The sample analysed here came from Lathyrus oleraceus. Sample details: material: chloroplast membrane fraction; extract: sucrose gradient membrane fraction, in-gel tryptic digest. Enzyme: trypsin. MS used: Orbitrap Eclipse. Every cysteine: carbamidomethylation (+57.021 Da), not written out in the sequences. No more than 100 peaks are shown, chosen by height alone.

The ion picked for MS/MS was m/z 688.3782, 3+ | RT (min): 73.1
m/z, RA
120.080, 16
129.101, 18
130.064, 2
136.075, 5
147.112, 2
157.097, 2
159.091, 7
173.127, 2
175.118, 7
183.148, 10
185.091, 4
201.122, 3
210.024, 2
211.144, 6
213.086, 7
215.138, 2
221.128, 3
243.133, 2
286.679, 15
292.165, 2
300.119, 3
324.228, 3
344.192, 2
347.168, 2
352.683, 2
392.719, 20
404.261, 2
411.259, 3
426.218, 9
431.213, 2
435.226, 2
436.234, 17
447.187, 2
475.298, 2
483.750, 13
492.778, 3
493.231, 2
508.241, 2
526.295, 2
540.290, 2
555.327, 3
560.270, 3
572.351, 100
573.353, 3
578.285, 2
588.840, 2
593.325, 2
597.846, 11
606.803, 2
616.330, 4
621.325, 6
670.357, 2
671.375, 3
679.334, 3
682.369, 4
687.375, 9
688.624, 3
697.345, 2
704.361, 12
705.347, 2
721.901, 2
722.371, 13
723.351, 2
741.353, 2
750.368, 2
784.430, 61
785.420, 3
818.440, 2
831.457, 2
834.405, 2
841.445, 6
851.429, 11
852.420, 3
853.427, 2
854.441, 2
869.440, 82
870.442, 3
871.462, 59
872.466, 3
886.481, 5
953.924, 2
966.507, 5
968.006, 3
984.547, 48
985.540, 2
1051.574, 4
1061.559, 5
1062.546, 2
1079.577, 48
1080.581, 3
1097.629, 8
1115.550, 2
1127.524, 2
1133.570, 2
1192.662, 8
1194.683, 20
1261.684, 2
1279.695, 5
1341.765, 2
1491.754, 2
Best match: KYSEITFPILSPDPATKR (99%)
Calculated mass: 2062.1099 Da; Precursor error: +1.4 ppm; Matched intensity: 87%; Backbone bonds with an ion: 15 of 17; From protein: Cytochrome f (petA, P00155); Location: 157-174; Order taken from the database: S3-E4, T16-K17
Ions assigned:
| m/z | ion |
|---|---|
| 120.080 | immonium F |
| 136.075 | immonium Y |
| 157.097 | SP-CO internal |
| 173.127 | LS-CO internal |
| 175.118 | y_1 |
| 183.148 | PI-CO internal |
| 185.091 | SP internal |
| 201.122 | LS internal |
| 211.144 | PI internal |
| 213.086 | PD internal |
| 215.138 | IT internal |
| 243.133 | EI internal |
| 286.679 | y_5(2+) |
| 292.165 | b_2 |
| 300.119 | SPD internal |
| 324.228 | PIL internal |
| 344.192 | y_6(2+) |
| 352.683 | b_6-H2O(2+) |
| 392.719 | y_7(2+) |
| 404.261 | y_3 |
| 411.259 | PILS internal |
| 426.218 | b_7-H2O(2+) |
| 431.213 | SEIT internal |
| 435.226 | b_7(2+) |
| 436.234 | y_8(2+) |
| 475.298 | y_4 |
| 483.750 | b_8(2+) |
| 492.778 | y_9(2+) |
| 493.231 | YSEI internal |
| 508.241 | b_4 |
| 540.290 | b_9(2+) |
| 555.327 | y_5-NH3 |
| 572.351 | y_5 |
| 573.353 | y_5 iso1 |
| 588.840 | y_11-H2O(2+) |
| 593.325 | a_5 |
| 597.846 | y_11(2+) |
| 621.325 | b_5 |
| 670.357 | y_6-NH3 |
| 671.375 | y_12(2+) |
| 682.369 | p-H2O(3+) |
| 704.361 | b_6-H2O |
| 705.347 | b_6-NH3 |
| 721.901 | y_13(2+) |
| 722.371 | b_6 |
| 784.430 | y_7 |
| 841.445 | a_7 |
| 851.429 | b_7-H2O |
| 852.420 | b_7-NH3 |
| 853.427 | b_7-NH3 iso1 |
| 854.441 | y_8-NH3 |
| 869.440 | b_7 |
| 870.442 | b_7 iso1 |
| 871.462 | y_8 |
| 872.466 | y_8 iso1 |
| 886.481 | y_16(2+) |
| 968.006 | y_17(2+) |
| 984.547 | y_9 |
| 1061.559 | b_9-H2O |
| 1062.546 | b_9-NH3 |
| 1079.577 | b_9 |
| 1080.581 | b_9 iso1 |
| 1097.629 | y_10 |
| 1192.662 | b_10 |
| 1194.683 | y_11 |
| 1261.684 | b_11-H2O |
| 1279.695 | b_11 |